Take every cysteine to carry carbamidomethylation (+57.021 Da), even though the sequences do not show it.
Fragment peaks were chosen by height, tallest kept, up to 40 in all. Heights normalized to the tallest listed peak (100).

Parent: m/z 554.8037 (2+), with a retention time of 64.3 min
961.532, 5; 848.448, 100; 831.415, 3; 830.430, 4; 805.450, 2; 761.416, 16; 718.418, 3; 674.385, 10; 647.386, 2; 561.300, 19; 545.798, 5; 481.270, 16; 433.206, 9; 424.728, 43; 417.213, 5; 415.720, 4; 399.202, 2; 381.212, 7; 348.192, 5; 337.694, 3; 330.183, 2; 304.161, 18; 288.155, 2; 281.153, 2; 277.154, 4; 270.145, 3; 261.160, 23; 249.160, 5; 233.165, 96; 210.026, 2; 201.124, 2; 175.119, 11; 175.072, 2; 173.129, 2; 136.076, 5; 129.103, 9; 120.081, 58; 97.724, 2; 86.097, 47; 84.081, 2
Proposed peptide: FISSIKEER
Assignment confidence: 99%
Alternative assignments: -
Calculated monoisotopic mass: 1107.5924 Da | Explained intensity: 94% | Bonds covered: 8 of 8 | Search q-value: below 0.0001 | Neutral mass: 1107.593 Da
Peaks accounted for:
961.532, 5 (y8); 848.448, 100 (y7); 831.415, 3 (y7-17); 830.430, 4 (y7-18); 805.450, 2 (b7); 761.416, 16 (y6); 718.418, 3 (?); 674.385, 10 (y5); 647.386, 2 (?); 561.300, 19 (y4); 545.798, 5 (precursor-18^2); 481.270, 16 (y8^2); 433.206, 9 (y3); 424.728, 43 (y7^2); 417.213, 5 (b4-18); 415.720, 4 (y7-18^2); 399.202, 2 (?); 381.212, 7 (y6^2); 348.192, 5 (b3); 337.694, 3 (y5^2); 330.183, 2 (b3-18); 304.161, 18 (y2); 288.155, 2 (int(ISS)); 281.153, 2 (y4^2); 277.154, 4 (?); 270.145, 3 (int(ISS-18)); 261.160, 23 (b2); 249.160, 5 (?); 233.165, 96 (a2); 210.026, 2 (?); 201.124, 2 (int(IS)); 175.119, 11 (y1); 175.072, 2 (int(SS)); 173.129, 2 (int(IS-28)); 136.076, 5 (?); 129.103, 9 (?); 120.081, 58 (imm F); 97.724, 2 (?); 86.097, 47 (imm L/I); 84.081, 2 (imm K-17)

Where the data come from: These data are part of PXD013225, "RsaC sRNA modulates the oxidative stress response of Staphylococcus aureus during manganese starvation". Sample from Staphylococcus aureus. Sample details: material: cytoplasmic proteins; method: label-free nanoLC-MS/MS. Proteins were cut into peptides with trypsin.